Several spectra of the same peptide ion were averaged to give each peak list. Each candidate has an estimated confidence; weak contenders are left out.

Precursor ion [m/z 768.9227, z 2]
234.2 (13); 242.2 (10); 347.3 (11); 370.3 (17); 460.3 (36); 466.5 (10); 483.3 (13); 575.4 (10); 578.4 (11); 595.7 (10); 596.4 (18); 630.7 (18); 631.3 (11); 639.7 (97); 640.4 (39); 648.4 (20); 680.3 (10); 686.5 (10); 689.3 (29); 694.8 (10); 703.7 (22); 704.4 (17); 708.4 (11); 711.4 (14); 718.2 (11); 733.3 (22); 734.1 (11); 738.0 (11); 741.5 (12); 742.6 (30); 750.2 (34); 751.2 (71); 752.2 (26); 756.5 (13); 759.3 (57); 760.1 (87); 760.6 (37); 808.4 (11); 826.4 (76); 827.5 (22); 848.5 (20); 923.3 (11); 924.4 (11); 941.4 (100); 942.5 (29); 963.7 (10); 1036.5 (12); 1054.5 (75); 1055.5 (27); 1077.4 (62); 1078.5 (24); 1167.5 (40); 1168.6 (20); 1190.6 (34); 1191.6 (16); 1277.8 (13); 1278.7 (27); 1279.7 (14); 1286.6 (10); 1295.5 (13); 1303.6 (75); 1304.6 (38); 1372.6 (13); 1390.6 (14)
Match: LQQLLDHNDLLSK (99%)
PTMs: none; Bond coverage: 10 of 12; Stretches of unproven order: L1-Q2, N8-D9
Labelled peaks: y2 at 234.2, y3 at 347.3, y4 at 460.3, y6 at 689.3, y7 at 826.4, y8 at 941.4, y9 at 1054.5, y10 at 1167.5, y11 at 1295.5, y11(2+) at 648.4, b2 at 242.2, b4 at 483.3, b5 at 596.4, b6 at 711.4, b7 at 848.5, b9 at 1077.4, b10 at 1190.6, b11 at 1303.6, b12 at 1390.6, y7-18 at 808.4, y9-18 at 1036.5, b5-18 at 578.4, b11-17 at 1286.6, b12-18 at 1372.6, y5 or y10-18(2+) at 575.4, precursor-18(2+) at 760.1, y7 isotope at 827.5, y8 isotope at 942.5, y9 isotope at 1055.5, b9 isotope at 1078.5, y10 isotope at 1168.6, b10 isotope at 1191.6, b11 isotope at 1304.6

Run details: The sample is from Schizosaccharomyces pombe. Tandem mass spectra were obtained by CID. Low-resolution MS/MS; allow 0.5 m/z on fragment masses.